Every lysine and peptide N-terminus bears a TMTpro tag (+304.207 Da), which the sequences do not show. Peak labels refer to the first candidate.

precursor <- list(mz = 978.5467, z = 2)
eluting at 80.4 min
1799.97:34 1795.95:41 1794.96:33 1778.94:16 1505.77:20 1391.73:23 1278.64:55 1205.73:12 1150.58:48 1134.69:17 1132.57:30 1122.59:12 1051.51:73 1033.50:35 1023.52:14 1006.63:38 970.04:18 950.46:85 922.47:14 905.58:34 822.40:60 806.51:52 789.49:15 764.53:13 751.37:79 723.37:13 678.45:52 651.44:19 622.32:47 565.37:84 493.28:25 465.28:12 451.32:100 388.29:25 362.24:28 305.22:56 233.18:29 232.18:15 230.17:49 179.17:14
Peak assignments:
mz,ion
451.32,y(1) +K
565.37,y(2) +N
678.45,y(3) +L
806.51,y(4) +Q
905.58,y(5) +V
1006.63,y(6) +T
1134.69,y(7) +Q
1205.73,y(8) +A
362.24,b(1) +G
493.28,b(2) +M
622.32,b(3) +E
751.37,b(4) +E
822.40,b(5) +A
950.46,b(6) +Q
1051.51,b(7) +T
1150.58,b(8) +V
1278.64,b(9) +Q
1391.73,b(10) +L
1505.77,b(11) +N
789.49,y(4)-NH3
1033.50,b(7)-H2O
1132.57,b(8)-H2O
465.28,a(2)
723.37,a(4)
922.47,a(6)
1023.52,a(7)
1122.59,a(8)
970.04,precursor-NH3^2+
305.22,tag ion
Putative peptide: GMEEAQTVQLNK 99%
Monoisotopic mass: 1955.0643 Da
Precursor error: +7.4 ppm
Share of listed intensity explained: 80%
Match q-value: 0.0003
Protein's organism: Mus musculus
Neutral mass: 1955.079 Da
Order not shown by the fragments: none

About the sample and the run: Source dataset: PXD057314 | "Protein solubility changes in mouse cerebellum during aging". The sample analysed here came from Mus musculus. Conditions of this sample: run type: fraction series; material: cerebellum; fraction: 64. Digestion of the proteins employed trypsin. The mass spectrometer used was Orbitrap Exploris 480, with HCD as the fragmentation method.